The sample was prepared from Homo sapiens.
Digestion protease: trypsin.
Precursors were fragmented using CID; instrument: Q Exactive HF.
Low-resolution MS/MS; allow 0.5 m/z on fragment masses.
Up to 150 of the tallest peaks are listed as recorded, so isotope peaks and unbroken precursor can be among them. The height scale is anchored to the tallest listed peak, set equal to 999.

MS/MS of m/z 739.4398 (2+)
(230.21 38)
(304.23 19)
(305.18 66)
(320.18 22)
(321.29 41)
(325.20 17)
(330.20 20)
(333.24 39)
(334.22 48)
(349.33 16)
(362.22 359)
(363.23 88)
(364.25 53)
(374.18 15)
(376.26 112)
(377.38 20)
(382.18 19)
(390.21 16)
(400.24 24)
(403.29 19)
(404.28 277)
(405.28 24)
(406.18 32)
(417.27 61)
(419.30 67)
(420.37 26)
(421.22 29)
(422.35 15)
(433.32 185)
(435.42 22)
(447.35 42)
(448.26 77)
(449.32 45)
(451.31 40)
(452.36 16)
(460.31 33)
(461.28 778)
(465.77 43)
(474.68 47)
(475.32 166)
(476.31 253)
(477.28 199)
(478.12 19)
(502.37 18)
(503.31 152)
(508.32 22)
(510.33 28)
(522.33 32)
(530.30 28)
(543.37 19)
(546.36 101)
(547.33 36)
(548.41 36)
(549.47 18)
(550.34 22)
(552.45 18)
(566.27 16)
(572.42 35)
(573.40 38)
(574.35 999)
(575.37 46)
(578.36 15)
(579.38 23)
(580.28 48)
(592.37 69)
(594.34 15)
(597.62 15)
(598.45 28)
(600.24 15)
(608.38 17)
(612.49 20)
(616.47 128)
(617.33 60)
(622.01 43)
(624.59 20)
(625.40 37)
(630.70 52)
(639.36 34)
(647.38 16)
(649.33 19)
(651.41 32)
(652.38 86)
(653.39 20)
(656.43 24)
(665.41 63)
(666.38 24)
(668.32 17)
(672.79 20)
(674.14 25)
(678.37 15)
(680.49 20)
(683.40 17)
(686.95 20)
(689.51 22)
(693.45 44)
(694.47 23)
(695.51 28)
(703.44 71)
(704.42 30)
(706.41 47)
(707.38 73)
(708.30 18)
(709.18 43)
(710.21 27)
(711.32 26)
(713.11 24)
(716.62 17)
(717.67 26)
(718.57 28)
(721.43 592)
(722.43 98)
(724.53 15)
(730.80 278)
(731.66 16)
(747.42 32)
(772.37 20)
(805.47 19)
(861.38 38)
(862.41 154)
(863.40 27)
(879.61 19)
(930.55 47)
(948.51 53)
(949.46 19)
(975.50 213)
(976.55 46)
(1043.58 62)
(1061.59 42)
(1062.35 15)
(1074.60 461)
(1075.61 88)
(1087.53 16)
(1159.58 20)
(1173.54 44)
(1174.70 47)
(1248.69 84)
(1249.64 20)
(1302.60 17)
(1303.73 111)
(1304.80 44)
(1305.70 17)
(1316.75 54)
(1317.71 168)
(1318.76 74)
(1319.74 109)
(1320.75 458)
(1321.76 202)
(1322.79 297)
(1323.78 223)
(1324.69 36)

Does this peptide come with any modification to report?
Yes: a TMTpro tag on the N-terminus.

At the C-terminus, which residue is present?
Arginine, R.

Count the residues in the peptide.
10 residues long.

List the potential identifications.
  (tmtpro)-VVIMNSILER, firm, 99%

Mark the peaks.
a(1)+ (376.26) | y(3)-NH3+ (400.24) | b(1)+ (404.28) | b(1)+ isotope (405.28) | y(3)+ (417.27) | a(2)+ (475.32) | b(2)+ (503.31) | y(4)+ (530.30) | b(3)-H2O+ (598.45) | b(3)+ (616.47) | b(4)+ (747.42) | y(7)+ (862.41) | y(7)+ isotope (863.40) | b(6)-H2O+ (930.55) | b(6)+ (948.51) | b(6)+ isotope (949.46) | y(8)+ (975.50) | y(8)+ isotope (976.55) | b(7)-H2O+ (1043.58) | b(7)+ (1061.59) | y(9)+ (1074.60) | y(9)+ isotope (1075.61) | b(8)+ (1174.70) | b(9)+ (1303.73) | b(9)+ isotope (1304.80)

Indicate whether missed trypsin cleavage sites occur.
No missed cleavages.

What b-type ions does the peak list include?
b1, b2, b3, b4, b6, b7, b8 and b9.